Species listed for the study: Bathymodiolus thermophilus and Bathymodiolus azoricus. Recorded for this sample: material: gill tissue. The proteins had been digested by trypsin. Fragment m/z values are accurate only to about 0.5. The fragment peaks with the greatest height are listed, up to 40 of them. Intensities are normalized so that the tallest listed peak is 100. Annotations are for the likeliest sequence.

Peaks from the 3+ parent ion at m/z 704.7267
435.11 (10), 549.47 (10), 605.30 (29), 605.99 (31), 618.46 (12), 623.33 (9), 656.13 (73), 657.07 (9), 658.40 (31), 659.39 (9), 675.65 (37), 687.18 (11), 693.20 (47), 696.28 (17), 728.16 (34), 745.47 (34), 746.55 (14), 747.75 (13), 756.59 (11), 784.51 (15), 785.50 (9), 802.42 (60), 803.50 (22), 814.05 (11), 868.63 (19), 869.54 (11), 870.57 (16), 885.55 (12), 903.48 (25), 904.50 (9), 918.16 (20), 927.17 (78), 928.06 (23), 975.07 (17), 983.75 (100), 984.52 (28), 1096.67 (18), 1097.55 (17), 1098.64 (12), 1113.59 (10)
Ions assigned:
  605.30 b_10²⁺
  623.33 y_12²⁺
  656.13 b_11²⁺
  658.40 y_6
  659.39 y_6 M+1
  675.65 b_12-H2O²⁺
  728.16 b_13²⁺
  745.47 y_7
  746.55 y_7 M+1
  756.59 b_14²⁺
  802.42 y_8
  803.50 y_8 M+1
  868.63 b_7
  869.54 b_7 M+1
  870.57 b_16²⁺
  885.55 y_9-H2O
  903.48 y_9
  904.50 y_9 M+1
  918.16 b_17-H2O²⁺
  927.17 b_17²⁺
  983.75 b_18²⁺
  1096.67 b_9
  1113.59 y_11-H2O
Peptide matches:
* RIQDIEIIDLTGSGNNILK [99%]
Modified residues: none
Formula: C91H158N26O31
Precursor mass error: -0.2 ppm
Explained intensity: 70%
Backbone bonds with an ion: 10 of 18
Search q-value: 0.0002
Neutral mass: 2111.158 Da
Residues whose order the peaks leave open: R1-I7, I8-D9